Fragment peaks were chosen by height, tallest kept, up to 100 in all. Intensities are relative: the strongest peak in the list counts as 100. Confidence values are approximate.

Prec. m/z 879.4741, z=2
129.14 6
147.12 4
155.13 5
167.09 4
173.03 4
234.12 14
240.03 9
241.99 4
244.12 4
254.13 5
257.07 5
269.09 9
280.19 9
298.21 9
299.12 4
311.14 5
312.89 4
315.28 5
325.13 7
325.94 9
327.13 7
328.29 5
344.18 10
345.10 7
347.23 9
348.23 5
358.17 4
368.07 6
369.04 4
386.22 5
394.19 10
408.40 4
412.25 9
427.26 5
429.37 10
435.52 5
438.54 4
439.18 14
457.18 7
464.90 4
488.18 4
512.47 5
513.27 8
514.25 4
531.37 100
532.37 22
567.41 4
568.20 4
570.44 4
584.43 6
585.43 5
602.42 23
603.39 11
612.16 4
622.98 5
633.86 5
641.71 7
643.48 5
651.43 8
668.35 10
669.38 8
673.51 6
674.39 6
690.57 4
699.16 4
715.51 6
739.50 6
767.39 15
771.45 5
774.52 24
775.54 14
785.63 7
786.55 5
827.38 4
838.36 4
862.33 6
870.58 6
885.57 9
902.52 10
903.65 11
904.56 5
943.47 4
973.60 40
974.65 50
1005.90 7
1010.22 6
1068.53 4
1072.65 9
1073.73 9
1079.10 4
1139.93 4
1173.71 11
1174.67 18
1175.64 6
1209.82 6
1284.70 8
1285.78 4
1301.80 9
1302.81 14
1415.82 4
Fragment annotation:
y5	531.37
y10	973.60
y8	774.52
y6	602.42
y5 isotope	532.37
b9-H2O	767.39
y2	234.12
b6-H2O	439.18
y8 isotope	775.54
y6 isotope	603.39
y12	1173.71
y9	902.52
b5	344.18
b8-H2O	668.35
a6	429.37
y13	1301.80
y9-NH3	885.57
y3	347.23
y11	1072.65
y5-H2O	513.27
y13²⁺	651.43
y13-NH3	1284.70
prec-H2O²⁺	870.58
y7	673.51
y1-H2O	129.14
y6-H2O	584.43
b12-NH3	1068.53
b7-H2O	567.41
y1	147.12
y13-NH3 isotope	1285.78
Proposed sequence: AAGGSIQTVAQTAAPSLSK (firm)
Mods: none
Formula: C74H128N22O27
Calculated mass: 1756.9319 Da
Precursor mass error: +1.0 ppm
Matched intensity: 48%
Bonds covered: 13 of 18
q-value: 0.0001
Measured neutral mass: 1756.934 Da
Order taken from the database: A1-S5, P15-S16

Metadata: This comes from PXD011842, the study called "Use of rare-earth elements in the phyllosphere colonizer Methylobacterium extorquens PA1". Source species: Methylorubrum extorquens PA1. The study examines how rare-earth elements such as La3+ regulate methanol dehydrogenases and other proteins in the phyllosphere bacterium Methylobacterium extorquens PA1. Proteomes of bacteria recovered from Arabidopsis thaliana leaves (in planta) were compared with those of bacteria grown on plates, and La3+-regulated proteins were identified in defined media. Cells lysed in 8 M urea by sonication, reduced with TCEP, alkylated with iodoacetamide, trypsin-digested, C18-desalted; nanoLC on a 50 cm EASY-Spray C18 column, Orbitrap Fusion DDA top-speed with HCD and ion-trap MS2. Experimental condition: strain: PA1; material: bacterial cells; setting: in planta (Arabidopsis thaliana phyllosphere). Digestion of the proteins employed trypsin. Acquisition: HCD on Orbitrap Fusion. MS2 resolution: low (0.5 m/z tolerance).